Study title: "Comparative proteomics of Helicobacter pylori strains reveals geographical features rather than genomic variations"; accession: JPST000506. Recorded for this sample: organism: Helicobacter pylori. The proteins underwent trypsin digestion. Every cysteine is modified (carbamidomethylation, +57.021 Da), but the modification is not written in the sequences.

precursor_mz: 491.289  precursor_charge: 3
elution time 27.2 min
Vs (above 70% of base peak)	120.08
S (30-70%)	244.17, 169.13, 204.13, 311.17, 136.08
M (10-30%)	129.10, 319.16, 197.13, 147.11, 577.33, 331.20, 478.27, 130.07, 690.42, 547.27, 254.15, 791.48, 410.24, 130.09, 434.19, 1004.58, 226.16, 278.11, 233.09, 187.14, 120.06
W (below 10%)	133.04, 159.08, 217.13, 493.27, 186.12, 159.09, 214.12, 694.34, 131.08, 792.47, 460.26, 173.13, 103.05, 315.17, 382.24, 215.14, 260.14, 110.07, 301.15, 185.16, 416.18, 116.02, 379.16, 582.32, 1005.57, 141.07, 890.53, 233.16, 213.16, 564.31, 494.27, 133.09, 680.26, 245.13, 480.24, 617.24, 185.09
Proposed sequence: ASIPVNVTLVFSPK
Assignment confidence: very strong, 99%
Elemental formula: C69H114N16O19
Theoretical neutral mass: 1470.8446 Da
Matched intensity: 63%
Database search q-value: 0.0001
From protein: Transaldolase (tal, P56108)
Measured neutral mass: 1470.845 Da
Ion assignments: 120.08: F immonium, 129.10: y1-H2O, 130.09: y1-NH3, 131.08: a2, 141.07: b2-H2O, 147.11: y1, 159.08: b2, 169.13: internal PV-CO, 185.09: internal SP, 185.16: internal LV-CO, 186.12: internal VN-CO, 187.14: internal TL-CO, 197.13: internal PV, 213.16: internal LV, 214.12: internal VN, 215.14: internal TL, 226.16: y2-H2O, 244.17: y2, 254.15: b3-H2O, 311.17: internal PVN, 315.17: internal NVT, 331.20: y3, 410.24: internal PVNV, 460.26: y4-H2O, 478.27: y4, 564.31: b6-H2O, 577.33: y5, 582.32: b6, 690.42: y6, 890.53: y8, 1004.58: y9